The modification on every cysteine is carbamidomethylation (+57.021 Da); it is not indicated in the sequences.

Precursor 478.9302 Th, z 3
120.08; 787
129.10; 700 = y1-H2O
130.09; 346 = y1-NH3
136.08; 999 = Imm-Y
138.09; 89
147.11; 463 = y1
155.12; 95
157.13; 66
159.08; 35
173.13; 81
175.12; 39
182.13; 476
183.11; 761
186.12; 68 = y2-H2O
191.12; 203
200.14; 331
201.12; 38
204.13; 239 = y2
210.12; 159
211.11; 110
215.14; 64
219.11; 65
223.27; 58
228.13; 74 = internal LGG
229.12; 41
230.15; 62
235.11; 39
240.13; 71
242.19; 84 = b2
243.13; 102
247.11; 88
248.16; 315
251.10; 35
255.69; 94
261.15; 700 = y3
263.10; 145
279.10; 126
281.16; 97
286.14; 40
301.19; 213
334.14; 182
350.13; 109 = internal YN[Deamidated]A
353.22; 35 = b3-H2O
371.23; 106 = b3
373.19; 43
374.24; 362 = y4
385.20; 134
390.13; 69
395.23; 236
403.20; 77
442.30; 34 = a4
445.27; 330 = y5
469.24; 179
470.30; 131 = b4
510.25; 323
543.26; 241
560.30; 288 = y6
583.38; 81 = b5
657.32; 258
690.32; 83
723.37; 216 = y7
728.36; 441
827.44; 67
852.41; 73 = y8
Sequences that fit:
1. LKEVLEYN[Deamidated]ALGGK - 0.99
Molecular formula: C65H107N15O21
Error: -5.4 ppm
Intensity explained: 43%
Cleavages seen: 11 of 12
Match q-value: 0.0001
From protein: Farnesyl pyrophosphate synthase (Fdps, Q920E5)
Location: 45-57
Species: Mus musculus
Precursor neutral mass: 1433.769 Da
Order taken from the database: L1-K2

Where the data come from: The sample originates from Mus musculus. Sample conditions: material: male germ cells; fraction: fraction 2. enzyme=trypsin. Instrument: Q Exactive HF; fragmentation: HCD.